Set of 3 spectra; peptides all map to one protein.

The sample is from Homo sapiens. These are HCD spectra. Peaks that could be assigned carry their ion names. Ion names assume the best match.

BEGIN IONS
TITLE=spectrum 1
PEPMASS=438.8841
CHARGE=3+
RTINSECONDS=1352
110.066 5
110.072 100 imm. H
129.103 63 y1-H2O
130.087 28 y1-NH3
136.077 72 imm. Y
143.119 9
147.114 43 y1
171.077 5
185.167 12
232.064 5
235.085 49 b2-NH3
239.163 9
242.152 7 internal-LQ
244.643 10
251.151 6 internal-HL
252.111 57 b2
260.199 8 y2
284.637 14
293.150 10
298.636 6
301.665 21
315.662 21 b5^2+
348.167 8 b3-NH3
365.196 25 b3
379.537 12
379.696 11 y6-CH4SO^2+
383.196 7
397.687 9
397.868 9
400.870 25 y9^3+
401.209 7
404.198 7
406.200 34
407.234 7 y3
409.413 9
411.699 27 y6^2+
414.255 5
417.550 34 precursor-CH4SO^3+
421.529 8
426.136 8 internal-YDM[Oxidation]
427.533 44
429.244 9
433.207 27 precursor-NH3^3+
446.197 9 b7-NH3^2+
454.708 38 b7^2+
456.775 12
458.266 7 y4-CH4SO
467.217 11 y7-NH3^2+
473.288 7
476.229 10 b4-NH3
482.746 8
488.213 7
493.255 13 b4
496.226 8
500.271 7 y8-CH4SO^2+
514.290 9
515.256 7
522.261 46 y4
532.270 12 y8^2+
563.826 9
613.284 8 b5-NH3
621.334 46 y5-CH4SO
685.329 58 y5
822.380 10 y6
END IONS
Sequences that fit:
  NHLQHYDM[Oxidation]LK, probability 99%

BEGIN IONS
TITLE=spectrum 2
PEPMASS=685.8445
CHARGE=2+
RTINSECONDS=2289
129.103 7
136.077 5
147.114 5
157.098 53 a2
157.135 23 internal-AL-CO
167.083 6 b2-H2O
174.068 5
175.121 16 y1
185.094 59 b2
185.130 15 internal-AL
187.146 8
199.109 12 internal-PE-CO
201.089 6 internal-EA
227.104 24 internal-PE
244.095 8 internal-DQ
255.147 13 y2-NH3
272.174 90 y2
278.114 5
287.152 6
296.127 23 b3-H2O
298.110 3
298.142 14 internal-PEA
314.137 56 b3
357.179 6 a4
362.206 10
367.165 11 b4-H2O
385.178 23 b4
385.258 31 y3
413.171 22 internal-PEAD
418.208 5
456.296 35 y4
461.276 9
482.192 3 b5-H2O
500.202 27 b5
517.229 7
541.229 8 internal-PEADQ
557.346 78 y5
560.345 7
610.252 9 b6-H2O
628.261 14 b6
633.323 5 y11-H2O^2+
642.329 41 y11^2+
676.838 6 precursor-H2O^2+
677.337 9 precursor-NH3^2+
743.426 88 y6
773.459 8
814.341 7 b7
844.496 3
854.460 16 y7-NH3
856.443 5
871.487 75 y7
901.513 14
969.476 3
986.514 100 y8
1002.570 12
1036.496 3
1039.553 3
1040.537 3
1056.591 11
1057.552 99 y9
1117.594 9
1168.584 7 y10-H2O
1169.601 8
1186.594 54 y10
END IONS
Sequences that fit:
  SPEADQWTALPR, probability 99%

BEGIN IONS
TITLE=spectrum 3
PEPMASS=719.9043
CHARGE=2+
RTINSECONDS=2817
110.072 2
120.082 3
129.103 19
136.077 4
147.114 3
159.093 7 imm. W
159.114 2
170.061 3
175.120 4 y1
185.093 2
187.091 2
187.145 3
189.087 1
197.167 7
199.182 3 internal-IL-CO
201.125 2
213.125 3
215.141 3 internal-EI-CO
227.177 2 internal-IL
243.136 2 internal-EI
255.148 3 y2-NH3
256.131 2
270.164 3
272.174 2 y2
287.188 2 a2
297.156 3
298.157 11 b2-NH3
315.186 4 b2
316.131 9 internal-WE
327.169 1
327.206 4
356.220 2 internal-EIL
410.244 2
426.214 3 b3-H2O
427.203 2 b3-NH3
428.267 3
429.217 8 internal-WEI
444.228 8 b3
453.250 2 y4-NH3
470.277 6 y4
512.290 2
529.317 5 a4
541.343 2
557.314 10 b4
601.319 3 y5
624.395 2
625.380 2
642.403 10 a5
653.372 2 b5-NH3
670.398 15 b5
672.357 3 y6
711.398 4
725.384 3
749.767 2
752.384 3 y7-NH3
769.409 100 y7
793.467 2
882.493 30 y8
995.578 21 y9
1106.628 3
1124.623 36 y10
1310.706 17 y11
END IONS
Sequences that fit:
  KWEILPAMPTPR, probability 99%

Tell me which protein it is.
Kelch domain-containing protein 8A (KLHDC8A, Q8IYD2).

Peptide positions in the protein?
SPEADQWTALPR (53-64), NHLQHYDMLK (143-152), KWEILPAMPTPR (305-316).

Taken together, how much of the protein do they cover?
In residues: 34 of 350, or 10%.